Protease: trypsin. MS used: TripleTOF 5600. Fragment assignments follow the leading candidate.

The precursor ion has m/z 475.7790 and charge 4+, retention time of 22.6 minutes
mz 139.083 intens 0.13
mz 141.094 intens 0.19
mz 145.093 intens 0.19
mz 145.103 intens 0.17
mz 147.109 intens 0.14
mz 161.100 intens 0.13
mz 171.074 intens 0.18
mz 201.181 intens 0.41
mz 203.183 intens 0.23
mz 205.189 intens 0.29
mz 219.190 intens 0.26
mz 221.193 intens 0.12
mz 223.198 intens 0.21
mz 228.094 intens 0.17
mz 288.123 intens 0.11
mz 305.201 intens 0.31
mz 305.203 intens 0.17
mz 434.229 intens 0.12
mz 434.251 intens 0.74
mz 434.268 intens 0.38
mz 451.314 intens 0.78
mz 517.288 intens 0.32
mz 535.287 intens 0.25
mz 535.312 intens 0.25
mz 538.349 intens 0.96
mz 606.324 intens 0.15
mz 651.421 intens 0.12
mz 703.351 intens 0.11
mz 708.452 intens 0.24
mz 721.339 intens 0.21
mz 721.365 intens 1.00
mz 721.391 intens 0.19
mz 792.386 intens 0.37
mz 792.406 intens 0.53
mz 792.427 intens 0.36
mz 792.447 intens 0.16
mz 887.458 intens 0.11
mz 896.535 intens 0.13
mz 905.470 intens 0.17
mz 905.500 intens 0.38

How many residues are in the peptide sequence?
13 residues in total.

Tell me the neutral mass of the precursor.
Taking the proton mass 1.00728 off the m/z and then multiplying by 4 gives 1899.087 Da.

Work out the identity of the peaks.
434.251 (b1); 451.314 (y1); 517.288 (b2-H2O); 535.312 (b2); 538.349 (y2); 703.351 (b4-H2O); 708.452 (y4); 721.365 (b4); 792.406 (b5); 896.535 (y6); 905.500 (b6)

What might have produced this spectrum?
(itraq8)-ETADALVSTGLSK(itraq8)
Conf.: 0.99
Also possible: -

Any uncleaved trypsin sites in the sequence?
Missed cleavages: none.

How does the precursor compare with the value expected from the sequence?
theoretical_mz=475.7766; error=+5.0 ppm.

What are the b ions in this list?
b1, b2, b4, b5 and b6.